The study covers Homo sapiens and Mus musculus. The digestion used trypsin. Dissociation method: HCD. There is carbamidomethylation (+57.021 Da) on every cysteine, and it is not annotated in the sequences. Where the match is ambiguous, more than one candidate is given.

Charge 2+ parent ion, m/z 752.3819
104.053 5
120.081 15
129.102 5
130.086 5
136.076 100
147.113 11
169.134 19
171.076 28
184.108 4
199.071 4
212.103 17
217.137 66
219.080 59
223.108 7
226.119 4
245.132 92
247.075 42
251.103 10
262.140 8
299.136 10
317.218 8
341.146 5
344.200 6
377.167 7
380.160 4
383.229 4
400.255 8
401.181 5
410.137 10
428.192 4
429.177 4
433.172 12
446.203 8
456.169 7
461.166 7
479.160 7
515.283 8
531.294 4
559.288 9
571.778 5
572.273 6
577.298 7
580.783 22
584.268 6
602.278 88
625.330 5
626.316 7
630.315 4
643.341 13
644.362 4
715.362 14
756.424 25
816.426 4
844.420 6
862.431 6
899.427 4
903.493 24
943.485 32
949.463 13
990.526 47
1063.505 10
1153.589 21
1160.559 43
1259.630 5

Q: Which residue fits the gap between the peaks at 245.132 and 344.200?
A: That is a gap of 99.068, so it matches valine (V) (residue mass 99.068).

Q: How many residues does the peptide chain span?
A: Number of residues: 13.

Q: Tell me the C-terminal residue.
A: The residue is lysine (K).

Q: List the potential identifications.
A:
- IMVPNSFLPQDDK, confident, 99%

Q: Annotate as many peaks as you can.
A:
245.132 → b2
602.278 → y5
217.137 → a2
1160.559 → y10
580.783 → y10²⁺
212.103 → internal PN
120.081 → F immonium
715.362 → y6
949.463 → y8
147.113 → y1
1063.505 → y9
299.136 → internal PNS
559.288 → internal PNSFL
262.140 → y2
446.203 → internal PNSF
377.167 → y3
862.431 → y7
584.268 → y5-H2O
844.420 → y7-H2O
572.273 → y10-NH3²⁺
344.200 → b3
341.146 → internal PQD
129.102 → y1-H2O
130.086 → y1-NH3
104.053 → M immonium
571.778 → y10-H2O²⁺
1259.630 → y11
630.315 → y11²⁺
184.108 → internal PN-CO
226.119 → internal PQ

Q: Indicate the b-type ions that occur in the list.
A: b2 and b3.

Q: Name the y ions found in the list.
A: y1, y2, y3, y5, y6, y7, y8, y9, y10 and y11.

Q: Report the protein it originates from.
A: Integrin alpha-4 (Itga4, Q00651, Mus musculus), residues 833 to 845.

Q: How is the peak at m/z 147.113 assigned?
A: At m/z 147.113: y1, corresponding to the last residue (K), charge 1+.